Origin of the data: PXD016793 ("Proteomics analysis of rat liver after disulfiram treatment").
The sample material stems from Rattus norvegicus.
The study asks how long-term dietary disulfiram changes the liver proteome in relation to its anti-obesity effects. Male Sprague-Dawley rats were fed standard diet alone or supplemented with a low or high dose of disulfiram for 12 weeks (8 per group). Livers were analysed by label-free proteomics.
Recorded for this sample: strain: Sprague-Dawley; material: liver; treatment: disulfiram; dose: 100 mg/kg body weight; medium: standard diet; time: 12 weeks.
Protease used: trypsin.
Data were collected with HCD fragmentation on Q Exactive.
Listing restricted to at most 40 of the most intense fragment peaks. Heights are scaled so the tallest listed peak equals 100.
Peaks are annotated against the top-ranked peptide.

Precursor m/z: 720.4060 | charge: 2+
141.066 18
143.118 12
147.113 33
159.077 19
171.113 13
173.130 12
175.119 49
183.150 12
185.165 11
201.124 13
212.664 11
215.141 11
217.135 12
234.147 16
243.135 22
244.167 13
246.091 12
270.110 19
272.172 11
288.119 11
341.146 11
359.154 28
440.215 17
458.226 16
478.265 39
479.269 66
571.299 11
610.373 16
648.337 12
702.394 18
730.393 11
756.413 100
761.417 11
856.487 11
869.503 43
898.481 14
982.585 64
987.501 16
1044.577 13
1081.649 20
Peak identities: 175.12 = y1; 756.41 = y6; 869.50 = y7; 982.59 = y8; 1081.65 = y9; 159.08 = b2; 288.12 = b3; 359.15 = b4; 458.23 = b5; 571.30 = b6; 479.27 = y4-NH3; 141.07 = b2-H2O; 270.11 = b3-H2O; 341.15 = b4-H2O; 440.22 = b5-H2O; 143.12 = int AV-CO; 171.11 = int AV
Candidate: GTEAVIIPYALHR
Estimated confidence: 99%
Alternatives: n/a
Chemical formula: C66H106N18O18
Error: +2.9 ppm
Cleavages seen: 7 of 12
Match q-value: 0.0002